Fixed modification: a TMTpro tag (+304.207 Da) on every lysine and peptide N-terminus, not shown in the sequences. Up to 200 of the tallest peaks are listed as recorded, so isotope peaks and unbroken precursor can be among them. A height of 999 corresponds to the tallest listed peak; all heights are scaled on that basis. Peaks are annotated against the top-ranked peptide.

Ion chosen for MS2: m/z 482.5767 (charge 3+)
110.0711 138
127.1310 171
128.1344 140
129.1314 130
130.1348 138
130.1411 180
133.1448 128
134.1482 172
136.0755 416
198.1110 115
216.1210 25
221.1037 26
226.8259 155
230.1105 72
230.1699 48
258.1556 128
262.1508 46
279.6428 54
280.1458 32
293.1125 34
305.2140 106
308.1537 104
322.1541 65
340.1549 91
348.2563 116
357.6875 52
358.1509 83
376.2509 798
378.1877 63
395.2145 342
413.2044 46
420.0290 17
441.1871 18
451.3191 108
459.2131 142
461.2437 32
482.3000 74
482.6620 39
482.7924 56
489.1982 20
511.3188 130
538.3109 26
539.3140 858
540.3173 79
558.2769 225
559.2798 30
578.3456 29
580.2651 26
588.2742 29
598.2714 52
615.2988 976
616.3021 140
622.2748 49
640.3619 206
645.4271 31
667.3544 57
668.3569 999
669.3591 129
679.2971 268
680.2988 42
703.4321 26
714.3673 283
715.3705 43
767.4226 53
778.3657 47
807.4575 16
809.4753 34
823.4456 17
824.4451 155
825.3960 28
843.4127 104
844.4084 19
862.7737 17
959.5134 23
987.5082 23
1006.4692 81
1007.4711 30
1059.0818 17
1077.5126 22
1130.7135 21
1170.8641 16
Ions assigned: imm(H) 110.0711 | reporter ion 127.1310 | reporter ion 128.1344 | reporter ion 129.1314 | reporter ion 130.1348 | reporter ion 130.1411 | reporter ion 133.1448 | reporter ion 134.1482 | imm(Y) 136.0755 | y3-CH4SO²⁺ 198.1110 | y3²⁺ 230.1105 | y2-CH4SO 258.1556 | internal-YE 293.1125 | tag ion 305.2140 | y5-CH4SO²⁺ 308.1537 | y2 322.1541 | y5²⁺ 340.1549 | a1 348.2563 | internal-GYH 358.1509 | b1 376.2509 | y3-CH4SO 395.2145 | y3 459.2131 | precursor-CH4SO³⁺ 461.2437 | a2 511.3188 | b2 539.3140 | b2 isotope 540.3173 | y4-CH4SO 558.2769 | y4-CH4SO isotope 559.2798 | y5-CH4SO 615.2988 | y5-CH4SO isotope 616.3021 | y4 622.2748 | a3 640.3619 | b3 668.3569 | b3 isotope 669.3591 | y5 679.2971 | y5 isotope 680.2988 | y6-CH4SO 714.3673 | y6-CH4SO isotope 715.3705 | b4 767.4226 | y6 778.3657 | b5 824.4451 | y7-CH4SO 843.4127 | y7-CH4SO isotope 844.4084 | a6 959.5134 | b6 987.5082 | y8-CH4SO 1006.4692 | y8-CH4SO isotope 1007.4711
Putative peptide: AYEVGYHM[Oxidation]R
Match confidence: confident
Also possible: n/a
PTMs: oxidation on M8; Cleavages seen: 7 of 8; Source protein: Putative arginase (Bd0356, Q6MQV0); Taxon: Bdellovibrio bacteriovorus; Measured neutral mass: 1444.708 Da; Order not fixed by the main ion series: M8-R9

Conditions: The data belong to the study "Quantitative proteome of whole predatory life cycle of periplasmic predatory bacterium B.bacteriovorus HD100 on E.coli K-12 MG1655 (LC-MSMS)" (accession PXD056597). The sample was taken from Bdellovibrio bacteriovorus HD100. Conditions of this sample: strain: HD100 and K-12 MG1655; material: cell pellet; genotype: wild type; medium: Ca/HEPES buffer. Proteins were digested with trypsin. These spectra were measured on Orbitrap Fusion Lumos.